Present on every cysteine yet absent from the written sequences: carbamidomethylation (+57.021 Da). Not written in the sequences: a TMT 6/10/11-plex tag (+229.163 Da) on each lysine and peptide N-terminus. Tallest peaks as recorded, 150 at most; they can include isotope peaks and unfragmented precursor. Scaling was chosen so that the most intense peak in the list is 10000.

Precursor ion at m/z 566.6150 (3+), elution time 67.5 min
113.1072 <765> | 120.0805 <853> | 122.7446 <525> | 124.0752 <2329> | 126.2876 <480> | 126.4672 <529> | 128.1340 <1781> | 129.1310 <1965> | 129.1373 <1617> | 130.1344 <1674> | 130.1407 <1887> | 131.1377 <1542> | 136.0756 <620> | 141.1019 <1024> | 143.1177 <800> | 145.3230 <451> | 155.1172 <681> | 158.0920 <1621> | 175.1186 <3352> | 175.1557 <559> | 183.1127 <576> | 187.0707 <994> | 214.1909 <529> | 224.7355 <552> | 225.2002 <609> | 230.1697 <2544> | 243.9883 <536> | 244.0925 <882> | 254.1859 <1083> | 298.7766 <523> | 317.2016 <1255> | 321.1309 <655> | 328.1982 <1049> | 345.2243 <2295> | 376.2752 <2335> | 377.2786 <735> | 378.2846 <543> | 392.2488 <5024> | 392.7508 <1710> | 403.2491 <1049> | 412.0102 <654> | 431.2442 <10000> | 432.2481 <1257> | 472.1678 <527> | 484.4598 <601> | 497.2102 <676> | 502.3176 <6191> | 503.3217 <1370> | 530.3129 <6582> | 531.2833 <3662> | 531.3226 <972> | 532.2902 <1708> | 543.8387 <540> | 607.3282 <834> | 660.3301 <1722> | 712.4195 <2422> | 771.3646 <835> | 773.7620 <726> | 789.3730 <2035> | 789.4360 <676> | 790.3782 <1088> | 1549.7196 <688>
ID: SNVLS[Phospho]VEEGEGLR
Confidence: 99%
Modified residues: phosphorylation on S5 | Theoretical neutral mass: 1696.8236 Da | Mass error: -0.2 ppm | Bond coverage: 8 of 12 | Organism: Homo sapiens | Measured neutral mass: 1696.823 Da | Order not fixed by the main ion series: L4-V6, G9-E10, G11-L12
Peak identities:
  128.1340 reporter
  129.1310 reporter
  129.1373 reporter
  130.1344 reporter
  130.1407 reporter
  131.1377 reporter
  158.0920 y1-NH3
  175.1186 y1
  187.0707 int EG
  230.1697 cleaved tag
  244.0925 int GEG
  317.2016 b1
  328.1982 y3-NH3
  345.2243 y3
  403.2491 a2
  431.2442 b2
  432.2481 b2 13C
  502.3176 a3
  503.3217 a3 13C
  530.3129 b3
  531.2833 y5
  532.2902 y5 13C
  660.3301 y6
  712.4195 b5-H3PO4
  771.3646 y7-H2O
  789.3730 y7
  790.3782 y7 13C

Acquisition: Derived from Homo sapiens. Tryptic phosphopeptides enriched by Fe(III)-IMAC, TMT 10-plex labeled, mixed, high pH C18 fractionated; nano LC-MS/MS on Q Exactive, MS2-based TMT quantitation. Sample details: material: biliary tract cancer cells; strain: KKU-100; time: 30 min; extract: Fe(III)-IMAC phosphopeptide enrichment. The proteins were cleaved with trypsin. Note that the instrument was Q Exactive.